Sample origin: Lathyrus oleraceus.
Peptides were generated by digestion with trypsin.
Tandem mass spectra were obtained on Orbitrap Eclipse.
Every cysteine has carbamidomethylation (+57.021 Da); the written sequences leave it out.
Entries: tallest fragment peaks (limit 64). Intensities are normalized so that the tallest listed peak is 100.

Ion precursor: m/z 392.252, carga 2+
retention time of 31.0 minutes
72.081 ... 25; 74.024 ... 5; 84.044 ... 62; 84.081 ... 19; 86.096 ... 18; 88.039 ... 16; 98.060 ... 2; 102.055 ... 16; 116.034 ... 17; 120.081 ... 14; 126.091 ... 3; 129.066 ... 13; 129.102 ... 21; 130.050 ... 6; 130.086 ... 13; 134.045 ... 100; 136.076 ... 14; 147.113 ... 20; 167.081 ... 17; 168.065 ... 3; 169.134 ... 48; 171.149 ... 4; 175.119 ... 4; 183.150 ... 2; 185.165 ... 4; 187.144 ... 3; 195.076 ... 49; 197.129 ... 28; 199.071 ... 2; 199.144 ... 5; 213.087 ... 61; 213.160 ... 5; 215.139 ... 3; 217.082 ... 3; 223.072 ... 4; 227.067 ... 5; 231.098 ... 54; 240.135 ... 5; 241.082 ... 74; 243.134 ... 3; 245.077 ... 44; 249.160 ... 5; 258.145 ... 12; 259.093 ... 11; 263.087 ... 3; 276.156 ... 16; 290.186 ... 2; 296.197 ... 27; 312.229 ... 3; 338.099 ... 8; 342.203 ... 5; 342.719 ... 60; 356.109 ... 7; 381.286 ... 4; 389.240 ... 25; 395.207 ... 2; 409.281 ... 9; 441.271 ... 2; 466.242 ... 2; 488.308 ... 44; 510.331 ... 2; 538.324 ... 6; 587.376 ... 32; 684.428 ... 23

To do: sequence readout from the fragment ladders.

Neutral mass 782.489 Da (precursor m/z 392.252, 2+).

Stepping through the y ions from the C-terminus, beginning from water plus a proton (19.018):
y1 147.113: +128.095 = K
y2 276.156: +129.043 = E
y3 389.240: +113.084 = L/I
y4 488.308: +99.068 = V
y5 587.376: +99.068 = V
y6 684.428: +97.052 = P
Gap from the last y ion to MH+: 99.07 = V

b ions read from the N-terminal end; the starting point is a proton (1.007):
b2 197.129: +196.122 = a gap that fits P + V (order open)
b3 296.197: +99.068 = V

The peptide in the match is VPVVLEK, at 782.490 Da by calculation. Caveat: nothing in these steps tells L from I.

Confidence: confident, 99%
Peak assignments: y1 at 147.11, y2 at 276.16, y3 at 389.24, y4 at 488.31, y5 at 587.38, y6 at 684.43, y6^2 at 342.72, b2 at 197.13, b3 at 296.20, y1-H2O at 129.10, y1-NH3 at 130.09, y2-H2O at 258.15, a2 at 169.13, int. VVL at 312.23, int. VLE at 342.20, int. PVVL at 409.28, int. VVLE at 441.27, int. PVVLE at 538.32, imm(V) at 72.08, imm(E-H2O) at 84.04, imm(K-NH3) at 84.08, imm(L/I) at 86.10, imm(E) at 102.06